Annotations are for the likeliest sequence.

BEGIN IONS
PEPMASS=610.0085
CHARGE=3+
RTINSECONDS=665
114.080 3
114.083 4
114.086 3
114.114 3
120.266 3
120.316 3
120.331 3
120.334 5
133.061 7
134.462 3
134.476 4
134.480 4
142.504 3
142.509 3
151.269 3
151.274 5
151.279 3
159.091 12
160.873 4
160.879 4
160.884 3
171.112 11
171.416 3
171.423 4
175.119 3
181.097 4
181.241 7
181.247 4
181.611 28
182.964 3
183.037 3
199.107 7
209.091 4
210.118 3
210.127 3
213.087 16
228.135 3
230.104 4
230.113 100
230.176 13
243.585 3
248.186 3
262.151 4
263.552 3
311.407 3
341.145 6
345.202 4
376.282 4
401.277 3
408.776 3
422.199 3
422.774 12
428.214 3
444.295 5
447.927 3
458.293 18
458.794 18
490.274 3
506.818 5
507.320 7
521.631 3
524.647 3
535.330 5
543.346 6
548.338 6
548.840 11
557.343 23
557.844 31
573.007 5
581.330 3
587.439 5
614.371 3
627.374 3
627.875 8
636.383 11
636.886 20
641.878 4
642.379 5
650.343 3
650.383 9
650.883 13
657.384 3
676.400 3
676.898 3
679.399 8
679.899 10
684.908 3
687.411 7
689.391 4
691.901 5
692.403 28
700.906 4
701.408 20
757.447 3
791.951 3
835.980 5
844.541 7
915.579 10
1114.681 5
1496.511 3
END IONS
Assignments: 133.061 -> y(1) | 159.091 -> immonium W | 213.087 -> y(2)-NH3 | 230.113 -> y(2) | 422.774 -> b(3)++ | 428.214 -> y(4) | 458.293 -> b(4)++ | 458.794 -> b(4)++ M+1 | 506.818 -> b(5)++ | 548.338 -> b(6)-H2O++ | 548.840 -> b(6)-NH3++ | 557.343 -> b(6)++ | 557.844 -> b(6)++ M+1 | 587.439 -> b(1) | 641.878 -> b(7)-NH3++ | 642.379 -> b(7)-NH3++ M+1 | 650.383 -> b(7)++ | 650.883 -> b(7)++ M+1 | 691.901 -> b(8)-H2O++ | 692.403 -> b(8)-NH3++ | 700.906 -> b(8)++ | 844.541 -> b(3) | 915.579 -> b(4)
Possible sequences:
1. (+229.16)-K(+229.16)QEAPTWTPTPN, probability 99%
Modifications: a TMT 6/10/11-plex tag on the N-terminus and a TMT 6/10/11-plex tag on K1
Chemical formula: C77[13C]8H132N18[15N]2O24
Monoisotopic mass: 1826.9932 Da
Error: +5.7 ppm
Backbone bonds with an ion: 9 of 11
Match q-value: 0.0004
Species: Escherichia coli
Measured neutral mass: 1827.004 Da
Termini: one end was not made by the enzyme
Order taken from the database: Q2-E3, P9-T10

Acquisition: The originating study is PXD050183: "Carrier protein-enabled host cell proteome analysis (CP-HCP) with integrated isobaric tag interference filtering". In terms of species, the sample is from Escherichia coli. The study tests how a high-abundance recombinant protein (BSA) interferes with quantification of E. coli host cell proteins in TMT-multiplexed carrier-proteome experiments. It compares MS2 and MS3 (SPS with real-time search) acquisition methods and introduces an interference detection channel to flag co-isolation and co-fragmentation. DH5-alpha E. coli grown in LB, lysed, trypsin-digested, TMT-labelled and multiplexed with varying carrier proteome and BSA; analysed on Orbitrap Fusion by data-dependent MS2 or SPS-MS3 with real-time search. The digest was prepared with trypsin. Instrument: Orbitrap Fusion; fragmentation: HCD.